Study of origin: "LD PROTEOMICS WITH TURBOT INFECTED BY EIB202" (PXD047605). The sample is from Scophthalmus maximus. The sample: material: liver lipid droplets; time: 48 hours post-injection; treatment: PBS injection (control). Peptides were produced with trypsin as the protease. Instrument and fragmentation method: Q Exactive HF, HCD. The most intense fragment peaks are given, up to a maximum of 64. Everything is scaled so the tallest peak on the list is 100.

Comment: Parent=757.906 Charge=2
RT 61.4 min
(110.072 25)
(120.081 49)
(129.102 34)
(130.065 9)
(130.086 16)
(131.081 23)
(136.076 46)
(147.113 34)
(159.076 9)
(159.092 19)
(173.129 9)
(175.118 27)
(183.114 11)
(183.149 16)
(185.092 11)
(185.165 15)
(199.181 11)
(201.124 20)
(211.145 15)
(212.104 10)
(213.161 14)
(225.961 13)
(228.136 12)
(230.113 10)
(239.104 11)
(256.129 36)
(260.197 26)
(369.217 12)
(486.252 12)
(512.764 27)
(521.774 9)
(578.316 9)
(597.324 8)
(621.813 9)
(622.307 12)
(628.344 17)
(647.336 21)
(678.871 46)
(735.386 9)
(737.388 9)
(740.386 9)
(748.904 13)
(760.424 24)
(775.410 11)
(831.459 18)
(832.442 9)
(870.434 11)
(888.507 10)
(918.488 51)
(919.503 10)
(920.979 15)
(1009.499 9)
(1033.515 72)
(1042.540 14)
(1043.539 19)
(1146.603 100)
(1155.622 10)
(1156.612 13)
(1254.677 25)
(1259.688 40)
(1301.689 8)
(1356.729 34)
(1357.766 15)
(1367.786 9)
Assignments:
y1	175.118
y5	647.336
y6	760.424
y7	831.459
y8	918.488
y9	1033.515
y10	1146.603
y11	1259.688
y12	1356.729
y12^2	678.871
b1	159.076
b2	256.129
b3	369.217
b5	597.324
b7-H2O	737.388
a1	131.081
a2	228.136
precursor-H2O^2	748.904
PI-CO internal	183.149
PI internal	211.145
Peptide call: (+57.02)-TPILDSALEETLR, about even, 50%